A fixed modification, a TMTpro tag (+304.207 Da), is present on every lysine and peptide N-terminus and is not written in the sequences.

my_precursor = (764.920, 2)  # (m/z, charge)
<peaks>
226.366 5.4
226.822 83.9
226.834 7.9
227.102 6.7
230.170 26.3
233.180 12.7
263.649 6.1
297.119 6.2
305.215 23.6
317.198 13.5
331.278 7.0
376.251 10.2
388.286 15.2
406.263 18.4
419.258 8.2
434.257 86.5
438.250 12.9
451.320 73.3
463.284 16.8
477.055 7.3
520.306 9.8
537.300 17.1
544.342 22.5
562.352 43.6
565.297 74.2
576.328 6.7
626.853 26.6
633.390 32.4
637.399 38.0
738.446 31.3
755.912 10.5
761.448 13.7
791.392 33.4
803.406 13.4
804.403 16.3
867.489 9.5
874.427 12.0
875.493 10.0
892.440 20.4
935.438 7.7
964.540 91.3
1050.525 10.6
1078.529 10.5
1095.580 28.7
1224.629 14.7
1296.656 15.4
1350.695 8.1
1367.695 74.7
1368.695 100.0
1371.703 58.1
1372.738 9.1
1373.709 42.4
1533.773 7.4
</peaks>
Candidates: {"EMPETWK": 0.99}
Modified residues: only the fixed ones
Calculated mass: 1527.8252 Da
Bonds covered: 6 of 6
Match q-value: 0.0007
From protein: Uncharacterized protein (Bd1079, Q6MNZ3)
Location: 31-37
Specificity: one end was not made by the enzyme
Order taken from the database: none
Peak assignments: internal-PE 227.102; intact tag 305.215; a1 406.263; b1 434.257; y1 451.320; a2 537.300; b2 565.297; y2 637.399; y3 738.446; precursor-H2O^2+ 755.912; b4 791.392; y4 867.489; b5-H2O 874.427; b5 892.440; y5 964.540; y6 1095.580

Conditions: The proteins were cleaved with trypsin. Measurements were performed with Orbitrap Fusion Lumos as the instrument.